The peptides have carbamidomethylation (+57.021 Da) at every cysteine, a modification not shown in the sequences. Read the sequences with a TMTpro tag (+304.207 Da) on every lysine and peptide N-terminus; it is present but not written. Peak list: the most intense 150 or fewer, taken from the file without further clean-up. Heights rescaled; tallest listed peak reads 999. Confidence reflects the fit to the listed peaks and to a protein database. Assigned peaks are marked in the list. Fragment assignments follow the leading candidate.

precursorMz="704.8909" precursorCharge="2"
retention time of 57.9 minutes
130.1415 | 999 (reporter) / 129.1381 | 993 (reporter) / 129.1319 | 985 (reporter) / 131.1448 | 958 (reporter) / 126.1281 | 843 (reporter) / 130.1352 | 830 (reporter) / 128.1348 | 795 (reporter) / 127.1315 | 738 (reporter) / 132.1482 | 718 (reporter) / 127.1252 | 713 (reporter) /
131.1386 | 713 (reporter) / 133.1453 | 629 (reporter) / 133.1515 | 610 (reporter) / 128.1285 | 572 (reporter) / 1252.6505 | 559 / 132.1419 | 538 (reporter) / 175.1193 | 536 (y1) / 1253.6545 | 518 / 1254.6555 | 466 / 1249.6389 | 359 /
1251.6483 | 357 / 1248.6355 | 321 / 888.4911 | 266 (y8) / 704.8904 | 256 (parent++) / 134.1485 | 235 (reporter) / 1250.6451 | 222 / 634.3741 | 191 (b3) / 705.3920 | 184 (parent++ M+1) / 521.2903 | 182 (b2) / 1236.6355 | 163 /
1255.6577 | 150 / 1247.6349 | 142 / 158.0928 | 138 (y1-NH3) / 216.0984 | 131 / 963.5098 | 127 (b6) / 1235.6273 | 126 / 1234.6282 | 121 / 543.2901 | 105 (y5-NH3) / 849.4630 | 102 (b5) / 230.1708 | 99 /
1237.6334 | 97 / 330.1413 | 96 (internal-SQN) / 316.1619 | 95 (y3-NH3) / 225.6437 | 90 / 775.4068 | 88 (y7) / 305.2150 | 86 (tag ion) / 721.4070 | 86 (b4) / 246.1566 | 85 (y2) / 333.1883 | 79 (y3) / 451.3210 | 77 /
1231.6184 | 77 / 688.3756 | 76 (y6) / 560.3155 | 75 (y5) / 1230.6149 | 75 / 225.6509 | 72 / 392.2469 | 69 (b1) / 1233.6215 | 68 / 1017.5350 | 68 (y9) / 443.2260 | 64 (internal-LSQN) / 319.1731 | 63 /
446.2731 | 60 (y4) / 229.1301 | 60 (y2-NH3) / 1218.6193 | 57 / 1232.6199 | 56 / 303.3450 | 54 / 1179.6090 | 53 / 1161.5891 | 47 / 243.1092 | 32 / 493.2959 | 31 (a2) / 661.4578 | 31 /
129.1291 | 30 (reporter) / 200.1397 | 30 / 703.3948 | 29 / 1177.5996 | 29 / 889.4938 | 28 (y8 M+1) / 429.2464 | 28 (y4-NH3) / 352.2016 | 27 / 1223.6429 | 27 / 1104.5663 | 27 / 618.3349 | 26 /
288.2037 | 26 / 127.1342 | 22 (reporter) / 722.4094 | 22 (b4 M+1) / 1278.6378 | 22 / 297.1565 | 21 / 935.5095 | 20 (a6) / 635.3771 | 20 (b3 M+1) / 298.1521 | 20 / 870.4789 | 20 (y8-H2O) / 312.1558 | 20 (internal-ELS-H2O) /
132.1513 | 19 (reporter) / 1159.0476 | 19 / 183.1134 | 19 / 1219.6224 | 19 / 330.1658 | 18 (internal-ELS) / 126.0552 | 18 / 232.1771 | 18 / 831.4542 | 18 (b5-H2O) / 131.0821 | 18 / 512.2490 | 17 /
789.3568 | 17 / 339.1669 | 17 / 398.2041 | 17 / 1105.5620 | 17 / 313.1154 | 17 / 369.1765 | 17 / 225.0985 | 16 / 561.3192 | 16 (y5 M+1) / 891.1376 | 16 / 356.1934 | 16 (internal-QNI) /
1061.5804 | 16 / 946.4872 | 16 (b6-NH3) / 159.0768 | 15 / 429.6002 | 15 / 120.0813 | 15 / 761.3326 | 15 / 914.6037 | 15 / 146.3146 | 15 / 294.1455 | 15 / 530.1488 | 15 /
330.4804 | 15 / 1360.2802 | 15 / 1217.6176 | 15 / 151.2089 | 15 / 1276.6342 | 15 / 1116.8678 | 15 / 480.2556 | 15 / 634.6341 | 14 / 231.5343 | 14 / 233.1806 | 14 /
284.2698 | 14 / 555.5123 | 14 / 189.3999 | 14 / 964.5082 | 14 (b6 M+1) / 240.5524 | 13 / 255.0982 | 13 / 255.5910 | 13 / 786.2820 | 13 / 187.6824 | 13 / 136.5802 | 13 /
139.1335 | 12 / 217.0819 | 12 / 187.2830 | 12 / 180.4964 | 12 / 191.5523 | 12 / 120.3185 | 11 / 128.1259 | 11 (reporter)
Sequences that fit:
  SELSQNISAR 0.99
Mods: only the fixed ones
Molecular formula: C52[13C]7H102N16[15N]2O21
Calculated monoisotopic mass: 1407.7642 Da
Precursor mass error: +2.1 ppm
Matched intensity: 73%
Bond coverage: 9 of 9
Precursor neutral mass: 1407.767 Da

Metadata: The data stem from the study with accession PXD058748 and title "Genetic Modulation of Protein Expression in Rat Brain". Source organism: Rattus norvegicus. The sample: material: whole brain. The peptides result from digestion with trypsin. Data were collected with HCD fragmentation on Orbitrap Fusion.